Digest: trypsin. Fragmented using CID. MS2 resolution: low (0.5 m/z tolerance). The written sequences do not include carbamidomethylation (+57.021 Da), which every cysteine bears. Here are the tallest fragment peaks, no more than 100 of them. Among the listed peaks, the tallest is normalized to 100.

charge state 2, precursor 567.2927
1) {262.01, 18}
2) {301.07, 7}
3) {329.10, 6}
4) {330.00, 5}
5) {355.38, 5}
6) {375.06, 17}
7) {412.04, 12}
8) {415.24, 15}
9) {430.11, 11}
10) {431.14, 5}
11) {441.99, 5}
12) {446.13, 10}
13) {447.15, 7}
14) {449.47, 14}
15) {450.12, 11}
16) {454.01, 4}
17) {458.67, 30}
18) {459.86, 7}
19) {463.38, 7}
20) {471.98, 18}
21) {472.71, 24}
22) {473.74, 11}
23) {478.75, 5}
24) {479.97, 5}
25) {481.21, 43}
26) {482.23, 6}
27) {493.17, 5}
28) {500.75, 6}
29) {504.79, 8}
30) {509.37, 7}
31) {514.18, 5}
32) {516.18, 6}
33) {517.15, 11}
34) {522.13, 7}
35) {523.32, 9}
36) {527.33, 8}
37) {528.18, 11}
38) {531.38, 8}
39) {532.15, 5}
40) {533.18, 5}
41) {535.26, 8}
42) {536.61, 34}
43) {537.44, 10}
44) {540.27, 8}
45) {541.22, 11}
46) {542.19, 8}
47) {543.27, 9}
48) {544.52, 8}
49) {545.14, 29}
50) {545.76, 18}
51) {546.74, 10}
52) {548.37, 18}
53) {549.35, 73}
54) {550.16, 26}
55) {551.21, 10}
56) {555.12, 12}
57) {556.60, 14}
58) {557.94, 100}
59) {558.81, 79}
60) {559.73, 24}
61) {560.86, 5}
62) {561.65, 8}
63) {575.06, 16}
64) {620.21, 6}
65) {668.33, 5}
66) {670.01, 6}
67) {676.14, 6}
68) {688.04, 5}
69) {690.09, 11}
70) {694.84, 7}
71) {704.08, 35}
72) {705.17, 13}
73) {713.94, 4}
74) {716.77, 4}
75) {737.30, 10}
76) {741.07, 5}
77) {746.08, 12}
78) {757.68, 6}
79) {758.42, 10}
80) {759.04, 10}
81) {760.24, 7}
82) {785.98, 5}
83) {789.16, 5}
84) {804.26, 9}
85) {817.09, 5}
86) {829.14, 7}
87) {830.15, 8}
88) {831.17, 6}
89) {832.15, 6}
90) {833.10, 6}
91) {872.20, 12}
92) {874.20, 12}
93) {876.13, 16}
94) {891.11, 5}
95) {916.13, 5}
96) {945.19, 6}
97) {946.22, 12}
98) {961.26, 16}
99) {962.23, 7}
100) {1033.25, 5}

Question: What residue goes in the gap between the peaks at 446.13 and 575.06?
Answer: Observed 128.93, residue mass 129.04, matched to glutamate (E).

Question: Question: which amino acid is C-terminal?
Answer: Arginine [R].

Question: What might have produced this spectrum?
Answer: ATSGLEEAISR (very high)

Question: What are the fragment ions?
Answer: y2 262.01, y3 375.06, b5-H2O 412.04, b5 430.11, y4 446.13, y9²⁺ 481.21, precursor-H2O²⁺ 557.94, y5 575.06, b7-H2O 670.01, b7 688.04, y6 704.08, y6 iso1 705.17, b8-H2O 741.07, b8 759.04, b9 872.20, y8 874.20, y9 961.26, y9 iso1 962.23

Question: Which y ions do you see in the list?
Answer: y2, y3, y4, y5, y6, y8 and y9.